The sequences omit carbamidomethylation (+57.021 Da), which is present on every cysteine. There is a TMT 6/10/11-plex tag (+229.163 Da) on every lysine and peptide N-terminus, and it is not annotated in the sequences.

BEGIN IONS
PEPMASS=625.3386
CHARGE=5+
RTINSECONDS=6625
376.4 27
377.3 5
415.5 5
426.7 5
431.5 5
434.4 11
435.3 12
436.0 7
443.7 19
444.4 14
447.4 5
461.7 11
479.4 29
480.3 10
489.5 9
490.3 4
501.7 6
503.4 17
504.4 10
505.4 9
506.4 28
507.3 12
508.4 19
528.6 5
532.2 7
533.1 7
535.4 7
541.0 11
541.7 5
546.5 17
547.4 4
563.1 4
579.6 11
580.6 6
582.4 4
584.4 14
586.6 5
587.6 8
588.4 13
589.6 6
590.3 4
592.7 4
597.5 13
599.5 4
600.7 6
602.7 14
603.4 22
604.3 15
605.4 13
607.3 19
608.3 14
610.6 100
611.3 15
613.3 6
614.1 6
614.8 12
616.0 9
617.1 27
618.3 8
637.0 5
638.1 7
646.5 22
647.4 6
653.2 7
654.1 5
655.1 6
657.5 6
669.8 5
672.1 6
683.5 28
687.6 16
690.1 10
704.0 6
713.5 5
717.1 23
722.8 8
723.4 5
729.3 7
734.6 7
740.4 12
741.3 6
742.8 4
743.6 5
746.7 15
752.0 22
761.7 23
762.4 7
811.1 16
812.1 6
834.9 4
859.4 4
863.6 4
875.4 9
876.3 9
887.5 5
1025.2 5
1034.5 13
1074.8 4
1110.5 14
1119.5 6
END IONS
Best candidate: HNVEVLGILSDDVETDTVAPGENLK
Match confidence: high
Formula: C130[13C]8H226N32[15N]2O47
Mass error: +0.6 ppm
Intensity explained: 15%
Bond coverage: 7 of 24
Taxon: Homo sapiens
Neutral mass: 3121.657 Da
Order not fixed by the main ion series: H1-I8, L9-S10, T15-E22, N23-L24
Peak identities:
ion	m/z
y1	376.4
y1 13C	377.3
b8^2	546.5
y3	603.4
b10^2	646.5
y12^2	752.0
b12^2	761.7
b13^2	811.1
b14^2	875.4

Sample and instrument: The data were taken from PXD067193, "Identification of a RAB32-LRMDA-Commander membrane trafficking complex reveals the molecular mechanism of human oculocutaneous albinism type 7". Species: Homo sapiens. Conditions of this sample: material: GFP-trap pulldown from cultured cells; treatment: GFP-trap pull-down; method: TMT 10plex, high-pH fractionated, SPS-MS3, Proteome Discoverer result file. Protease used: trypsin. Fragmented by CID. Expect fragment mass errors of up to 0.5 m/z.